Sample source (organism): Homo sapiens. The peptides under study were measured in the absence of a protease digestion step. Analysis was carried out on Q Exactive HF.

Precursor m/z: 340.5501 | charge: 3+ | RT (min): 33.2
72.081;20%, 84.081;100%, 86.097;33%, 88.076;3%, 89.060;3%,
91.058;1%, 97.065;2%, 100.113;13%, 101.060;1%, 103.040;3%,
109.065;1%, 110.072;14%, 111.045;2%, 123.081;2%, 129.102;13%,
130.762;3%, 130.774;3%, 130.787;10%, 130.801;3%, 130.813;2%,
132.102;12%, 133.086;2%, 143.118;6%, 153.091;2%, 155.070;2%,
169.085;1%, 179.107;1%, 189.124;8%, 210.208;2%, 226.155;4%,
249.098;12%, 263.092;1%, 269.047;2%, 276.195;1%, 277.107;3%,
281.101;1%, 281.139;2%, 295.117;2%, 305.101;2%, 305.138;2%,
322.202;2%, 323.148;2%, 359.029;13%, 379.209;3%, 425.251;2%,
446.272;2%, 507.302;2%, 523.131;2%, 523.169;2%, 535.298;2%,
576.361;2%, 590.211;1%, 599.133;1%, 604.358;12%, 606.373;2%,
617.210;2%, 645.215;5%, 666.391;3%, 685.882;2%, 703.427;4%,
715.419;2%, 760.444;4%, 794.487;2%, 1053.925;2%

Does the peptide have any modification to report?
No, none to report.

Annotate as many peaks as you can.
132.102 is y1 +L, 189.124 is y2 +G, 425.251 is y4 +HV, 666.391 is y6 +IQ, 794.487 is y7 +K, 446.272 is y8²⁺ +P, 226.155 is b2 +KP, 715.419 is b6-NH3, 379.209 is internal-IQH, 507.302 is internal-KIQH, 604.358 is internal-PKIQH, 703.427 is internal-PKIQHV, 72.081 is Imm-V, 84.081 is Imm-K-NH3, 86.097 is Imm-L/I, 110.072 is Imm-H

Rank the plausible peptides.
#1 KPKIQHVGL (0.99)

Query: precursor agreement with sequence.
Calc. m/z 340.5502, error -0.3 ppm.

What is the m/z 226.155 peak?
m/z 226.155 is assigned as b2, that is, the first 2 residues (KP), charge 1+.

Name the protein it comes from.
ETS-related transcription factor Elf-4 (ELF4, Q99607), residues 350 to 358.

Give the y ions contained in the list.
y1, y2, y4, y6, y7 and y8.